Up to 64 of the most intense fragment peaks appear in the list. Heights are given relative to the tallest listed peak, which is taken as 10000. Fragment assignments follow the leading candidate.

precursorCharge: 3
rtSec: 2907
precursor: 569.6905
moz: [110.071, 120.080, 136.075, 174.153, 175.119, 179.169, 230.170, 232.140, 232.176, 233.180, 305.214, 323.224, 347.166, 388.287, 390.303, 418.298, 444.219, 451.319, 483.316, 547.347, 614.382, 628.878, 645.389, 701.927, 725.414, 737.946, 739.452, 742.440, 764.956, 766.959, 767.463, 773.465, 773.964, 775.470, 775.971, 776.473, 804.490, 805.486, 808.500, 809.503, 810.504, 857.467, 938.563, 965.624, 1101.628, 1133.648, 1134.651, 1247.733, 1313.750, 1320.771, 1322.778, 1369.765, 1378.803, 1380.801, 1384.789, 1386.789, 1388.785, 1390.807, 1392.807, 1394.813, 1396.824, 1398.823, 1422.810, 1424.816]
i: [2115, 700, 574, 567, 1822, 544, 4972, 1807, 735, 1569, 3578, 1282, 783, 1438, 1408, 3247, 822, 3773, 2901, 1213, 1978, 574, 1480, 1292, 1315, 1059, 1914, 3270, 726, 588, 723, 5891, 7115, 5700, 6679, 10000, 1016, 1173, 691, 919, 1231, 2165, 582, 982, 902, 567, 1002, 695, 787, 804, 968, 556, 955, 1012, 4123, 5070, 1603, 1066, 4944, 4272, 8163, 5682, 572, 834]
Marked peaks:
- y1 +K[+304.2071], 451.319
- y4 +AYG, 742.440
- y5 +D, 857.467
- y6++ +K[+304.2071], 645.389
- b1 +[+304.2071]-L, 418.298
- b3 +K[+304.2071]D, 965.624
- b3++, 483.316
- b6++ +AYG, 628.878
- y4-NH3, 725.414
- a1, 390.303
- Y immonium, 136.075
- intact tag, 305.214
Ranking: {"[+304.2071]-LK[+304.2071]DAYGK[+304.2071]": "possible, 55%", "[+304.2071]-LK[+304.2071]DAGYK[+304.2071]": "unlikely, 35%"}
These differ by one swap of neighbours.
Precursor neutral mass: 1706.050 Da

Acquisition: Taxonomy: Homo sapiens. For digestion, trypsin was used. Tandem mass spectra were obtained on Orbitrap Exploris 480 by means of HCD fragmentation.